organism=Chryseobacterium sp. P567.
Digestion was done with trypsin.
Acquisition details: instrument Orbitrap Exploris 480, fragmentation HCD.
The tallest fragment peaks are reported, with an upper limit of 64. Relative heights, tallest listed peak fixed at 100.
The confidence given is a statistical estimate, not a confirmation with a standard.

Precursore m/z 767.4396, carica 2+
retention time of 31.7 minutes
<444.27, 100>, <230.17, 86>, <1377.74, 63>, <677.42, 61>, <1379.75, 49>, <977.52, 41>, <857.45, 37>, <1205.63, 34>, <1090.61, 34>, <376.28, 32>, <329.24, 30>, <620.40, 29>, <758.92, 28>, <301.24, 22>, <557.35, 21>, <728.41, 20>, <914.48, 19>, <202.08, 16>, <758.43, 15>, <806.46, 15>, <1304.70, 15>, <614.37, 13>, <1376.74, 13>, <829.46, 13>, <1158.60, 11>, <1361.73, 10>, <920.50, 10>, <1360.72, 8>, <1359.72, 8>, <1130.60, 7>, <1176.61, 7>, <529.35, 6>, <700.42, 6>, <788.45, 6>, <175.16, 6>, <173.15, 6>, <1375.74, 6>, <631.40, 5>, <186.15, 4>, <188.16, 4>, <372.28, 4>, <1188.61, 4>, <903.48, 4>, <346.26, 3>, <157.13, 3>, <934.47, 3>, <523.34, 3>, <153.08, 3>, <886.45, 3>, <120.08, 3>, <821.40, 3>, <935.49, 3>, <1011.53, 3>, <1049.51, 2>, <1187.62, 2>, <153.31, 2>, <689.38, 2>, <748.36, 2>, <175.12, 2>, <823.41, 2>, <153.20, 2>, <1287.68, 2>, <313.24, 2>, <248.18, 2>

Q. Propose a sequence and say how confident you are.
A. [TMT6plex]-VDIGNEGPFK[TMT6plex] [99%]

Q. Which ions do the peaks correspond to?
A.
- immonium F, 120.08
- tag ion, 230.17
- a1, 301.24
- b1, 329.24
- y1, 376.28
- b2, 444.27
- y2, 523.34
- a3, 529.35
- b3, 557.35
- b4, 614.37
- y3, 620.40
- y4, 677.42
- a5, 700.42
- b5, 728.41
- prec-H2O 2+, 758.43
- prec-NH3 2+, 758.92
- y5-H2O, 788.45
- y5, 806.46
- a6, 829.46
- b6, 857.45
- y6-NH3, 903.48
- b7, 914.48
- y6, 920.50
- y7, 977.52
- b8, 1011.53
- y8, 1090.61
- a9, 1130.60
- b9, 1158.60
- y9-H2O, 1187.62
- y9-NH3, 1188.61
- y9, 1205.63

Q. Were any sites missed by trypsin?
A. It has none.

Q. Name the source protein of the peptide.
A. T9SS type A sorting domain-containing protein (EU348_15750, A0A411DQD8, Chryseobacterium indologenes), residues 557 to 566.